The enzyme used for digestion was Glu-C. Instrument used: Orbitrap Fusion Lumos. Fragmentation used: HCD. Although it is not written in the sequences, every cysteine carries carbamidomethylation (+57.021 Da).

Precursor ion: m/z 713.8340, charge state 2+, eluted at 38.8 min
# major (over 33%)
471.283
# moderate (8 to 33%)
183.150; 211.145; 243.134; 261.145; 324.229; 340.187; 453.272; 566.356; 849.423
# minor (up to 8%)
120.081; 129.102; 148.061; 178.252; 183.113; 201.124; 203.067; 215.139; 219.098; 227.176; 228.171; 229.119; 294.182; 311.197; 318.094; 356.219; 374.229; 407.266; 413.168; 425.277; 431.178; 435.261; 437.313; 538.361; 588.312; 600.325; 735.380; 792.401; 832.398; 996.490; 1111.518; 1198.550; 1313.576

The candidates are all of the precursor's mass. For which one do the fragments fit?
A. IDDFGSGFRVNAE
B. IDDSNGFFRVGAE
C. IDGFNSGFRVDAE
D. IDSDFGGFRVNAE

Select D (IDSDFGGFRVNAE). Matched b and y ions stand at 8 for A, 7 for B, 5 for C and 12 for D.

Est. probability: 0.99
Identified fragments: immonium F at 120.081, y1 at 148.061, a2 at 201.124, y2 at 219.098, b2 at 229.119, b4-H2O at 413.168, b4 at 431.178, y5 at 588.312, y6 at 735.380, y7 at 792.401, y8-NH3 at 832.398, y8 at 849.423, y9 at 996.490, y10 at 1111.518, y11 at 1198.550, y12 at 1313.576